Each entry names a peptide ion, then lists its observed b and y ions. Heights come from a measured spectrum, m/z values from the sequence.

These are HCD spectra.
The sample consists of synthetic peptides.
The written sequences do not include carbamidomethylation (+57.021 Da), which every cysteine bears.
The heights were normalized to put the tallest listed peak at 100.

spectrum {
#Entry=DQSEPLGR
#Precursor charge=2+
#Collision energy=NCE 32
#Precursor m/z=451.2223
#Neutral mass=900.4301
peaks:
175.119 12 y1+
221.642 11 y4++
232.140 13 y2+
244.093 36 b2+
331.125 6 b3+
345.224 5 y3+
442.277 100 y4+
571.320 22 y5+
658.352 100 y6+
}

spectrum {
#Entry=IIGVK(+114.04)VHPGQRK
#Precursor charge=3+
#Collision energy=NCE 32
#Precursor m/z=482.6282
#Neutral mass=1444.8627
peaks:
227.175 7 b2+
284.197 2 b3+
293.177 3 y5++
361.706 2 y6++
411.241 1 y7++
488.294 3 y4+
532.310 17 y8++
581.844 8 y9++
585.347 45 y5+
610.355 100 y10++
666.897 24 y11++
722.406 23 y6+
821.474 12 y7+
1063.612 2 y8+
}

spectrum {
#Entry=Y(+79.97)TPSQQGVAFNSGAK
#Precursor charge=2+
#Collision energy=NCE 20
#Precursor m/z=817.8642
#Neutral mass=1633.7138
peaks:
345.085 2 b2+
362.203 1 y4+
476.246 3 y5+
529.169 2 b4+
623.315 4 y6+
645.826 100 y13++
657.228 2 b5+
694.352 10 y7+
696.349 2 y14++
785.287 4 b6+
793.420 1 y8+
850.442 8 y9+
941.376 5 b8+
978.500 6 y10+
1012.414 2 b9+
1106.559 3 y11+
1159.482 2 b10+
1193.591 1 y12+
1290.644 2 y13+
}

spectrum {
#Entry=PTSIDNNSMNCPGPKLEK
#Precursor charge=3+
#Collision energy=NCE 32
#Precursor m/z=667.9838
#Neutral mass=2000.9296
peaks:
147.113 29 y1+
199.108 27 b2+
276.155 11 y2+
286.140 12 b3+
307.697 1 y5++
384.734 18 y7++
389.239 12 y3+
399.224 8 b4+
464.750 6 y8++
514.251 16 b5+
521.771 4 y9++
587.291 7 y10++
614.387 18 y5+
628.294 11 b6+
630.807 6 y11++
671.409 19 y6+
687.829 4 y12++
742.337 11 b7+
744.850 13 y13++
768.461 100 y7+
802.364 22 y14++
829.369 10 b8+
858.906 10 y15++
902.422 29 y16++
928.492 18 y8+
952.946 18 y17++
960.409 4 b9+
1042.535 27 y9+
1074.452 6 b10+
1173.575 15 y10+
1260.608 12 y11+
1374.650 3 y12+
1488.693 3 y13+
1603.720 4 y14+
}

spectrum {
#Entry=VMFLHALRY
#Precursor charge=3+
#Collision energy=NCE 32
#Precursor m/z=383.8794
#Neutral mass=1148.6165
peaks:
182.081 1 y1+
231.116 4 b2+
330.185 100 y5++
338.182 6 y2+
386.727 18 y6++
451.266 22 y3+
460.261 11 y7++
522.303 96 y4+
525.781 7 y8++
659.362 98 y5+
772.446 40 y6+
919.515 13 y7+
}

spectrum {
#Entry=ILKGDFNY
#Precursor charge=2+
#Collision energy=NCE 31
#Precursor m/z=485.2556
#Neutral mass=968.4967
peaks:
182.081 100 y1+
227.175 25 b2+
264.163 2 b5++
296.124 11 y2+
355.270 4 b3+
412.292 8 b4+
527.319 25 b5+
674.387 35 b6+
743.336 70 y6+
788.430 25 b7+
856.420 36 y7+
}

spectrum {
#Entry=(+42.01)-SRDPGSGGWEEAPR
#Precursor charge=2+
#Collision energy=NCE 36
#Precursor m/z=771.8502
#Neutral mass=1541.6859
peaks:
175.119 20 y1+
272.172 25 y2+
286.151 23 b2+
343.209 42 y3+
401.178 100 b3+
471.707 3 b9++
472.251 27 y4+
498.231 1 b4+
536.228 2 b10++
555.252 3 b5+
571.765 15 y11++
600.749 1 b11++
601.294 10 y5+
629.278 2 y12++
642.284 4 b6+
699.306 6 b7+
707.329 2 y13++
756.327 17 b8+
787.373 4 y6+
844.395 8 y7+
901.416 17 y8+
942.406 14 b9+
988.448 12 y9+
1045.470 19 y10+
1071.449 19 b10+
1142.522 100 y11+
1200.492 26 b11+
1257.549 6 y12+
1271.529 9 b12+
1368.582 2 b13+
}

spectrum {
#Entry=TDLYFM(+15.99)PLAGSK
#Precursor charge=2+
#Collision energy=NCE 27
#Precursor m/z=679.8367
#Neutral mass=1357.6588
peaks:
147.113 3 y1+
217.082 43 b2+
234.145 3 y2+
291.166 17 y3+
330.166 65 b3+
360.191 2 y7++
362.203 14 y4+
433.726 11 y8++
475.287 2 y5+
493.229 11 b4+
515.257 12 y9++
571.799 17 y10++
572.340 65 y6+
640.298 5 b5+
719.376 41 y7+
787.333 5 b6+
866.444 100 y8+
1029.507 58 y9+
1142.591 14 y10+
1257.618 2 y11+
}

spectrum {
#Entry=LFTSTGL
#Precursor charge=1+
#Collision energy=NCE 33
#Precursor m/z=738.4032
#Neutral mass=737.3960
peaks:
132.102 5 y1+
189.123 24 y2+
261.160 100 b2+
290.171 41 y3+
362.207 40 b3+
377.203 14 y4+
478.251 11 y5+
607.309 5 b6+
}